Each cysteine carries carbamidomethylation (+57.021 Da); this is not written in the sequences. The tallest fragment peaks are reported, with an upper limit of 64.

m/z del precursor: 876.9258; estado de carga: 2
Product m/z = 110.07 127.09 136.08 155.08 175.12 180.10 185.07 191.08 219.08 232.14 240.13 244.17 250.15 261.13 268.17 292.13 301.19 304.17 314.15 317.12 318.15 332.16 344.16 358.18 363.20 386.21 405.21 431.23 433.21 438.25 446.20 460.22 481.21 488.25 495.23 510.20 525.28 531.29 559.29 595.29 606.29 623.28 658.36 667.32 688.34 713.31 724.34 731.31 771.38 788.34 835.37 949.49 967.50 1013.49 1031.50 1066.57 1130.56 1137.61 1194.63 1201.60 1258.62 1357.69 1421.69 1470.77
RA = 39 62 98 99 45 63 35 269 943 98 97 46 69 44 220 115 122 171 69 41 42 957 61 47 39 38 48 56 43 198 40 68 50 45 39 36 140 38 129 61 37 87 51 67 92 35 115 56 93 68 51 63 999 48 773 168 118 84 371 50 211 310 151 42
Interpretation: M(+15.99)ALYGAVPVM(+15.99)YSHGPK (0.99)
Modified residues: oxidation on M1 and oxidation on M10 | Molecular formula: C79H121N19O22S2 | Calculated monoisotopic mass: 1751.8375 Da | Bonds covered: 12 of 15 | Observed mass: 1751.837 Da | Order not fixed by the main ion series: M1-A2, P8-V9, P15-K16
Fragment ions:
244.17	y2
301.19	y3
438.25	y4
525.28	y5
688.34	y6
835.37	y7
1031.50	y9
1130.56	y10
1201.60	y11
1258.62	y12
1421.69	y13
219.08	b2
332.16	b3
495.23	b4
623.28	b6
771.38	y7-CH4SO
967.50	y9-CH4SO
1013.49	y9-H2O
1066.57	y10-CH4SO
1137.61	y11-CH4SO
1194.63	y12-CH4SO
1357.69	y13-CH4SO
1470.77	y14-CH4SO
155.08	b2-CH4SO
268.17	b3-CH4SO
314.15	b3-H2O
431.23	b4-CH4SO
488.25	b5-CH4SO
559.29	b6-CH4SO
658.36	b7-CH4SO
191.08	a2
304.17	a3
595.29	a6
292.13	internal YGA
344.16	internal PVM(+15.99)
405.21	internal ALYG
731.31	internal PVM(+15.99)YSH
110.07	imm. H
136.08	imm. Y

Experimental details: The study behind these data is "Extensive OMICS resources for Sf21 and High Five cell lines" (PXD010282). Species listed for the study: Spodoptera frugiperda and Trichoplusia ni. Recorded for this sample: strain: Sf21; material: cells; extract: tryptic peptides, high pH reversed-phase prefractionated; method: MaxQuant Andromeda peak list, HCD FTMS. Proteins were proteolysed with trypsin. Where isotope peaks gave a fragment's charge, it was converted to its singly charged m/z.